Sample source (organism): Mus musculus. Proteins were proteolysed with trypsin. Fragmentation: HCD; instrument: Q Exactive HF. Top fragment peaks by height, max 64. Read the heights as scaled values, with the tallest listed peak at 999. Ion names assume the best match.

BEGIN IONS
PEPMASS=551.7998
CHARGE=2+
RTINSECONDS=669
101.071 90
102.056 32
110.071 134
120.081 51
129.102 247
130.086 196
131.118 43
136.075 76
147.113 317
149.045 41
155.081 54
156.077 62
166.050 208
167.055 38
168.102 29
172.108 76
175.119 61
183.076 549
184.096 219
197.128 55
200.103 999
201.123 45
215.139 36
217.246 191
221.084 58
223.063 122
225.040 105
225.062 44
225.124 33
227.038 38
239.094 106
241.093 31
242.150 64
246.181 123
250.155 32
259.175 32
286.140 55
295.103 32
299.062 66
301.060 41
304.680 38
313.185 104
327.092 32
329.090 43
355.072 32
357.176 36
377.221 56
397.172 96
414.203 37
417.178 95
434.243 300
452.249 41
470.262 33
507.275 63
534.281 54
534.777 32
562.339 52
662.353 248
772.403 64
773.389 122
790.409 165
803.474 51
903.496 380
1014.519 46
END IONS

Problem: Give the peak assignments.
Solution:
y1: 147.11
y2: 246.18
y3: 377.22
y4: 434.24
y5: 662.35
y6: 790.41
y7: 903.50
y7++: 452.25
b2: 200.10
b3: 313.19
y1-H2O: 129.10
y1-NH3: 130.09
y6-NH3: 773.39
y8-NH3: 1014.52
b2-NH3: 183.08
a2: 172.11
int QL: 242.15
int K(+100.02)G: 286.14
int QK(+100.02): 357.18
int K(+100.02)GM: 417.18
int LQK(+100.02): 470.26
imm. Q: 101.07

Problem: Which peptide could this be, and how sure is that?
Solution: AQLQK(+100.02)GMVK, 0.99

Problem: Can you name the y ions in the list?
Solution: y1, y2, y3, y4, y5, y6 and y7.

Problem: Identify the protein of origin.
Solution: Clathrin heavy chain 1 (Cltc, Q68FD5), residues 1114 to 1122 (shared; other genes: 1).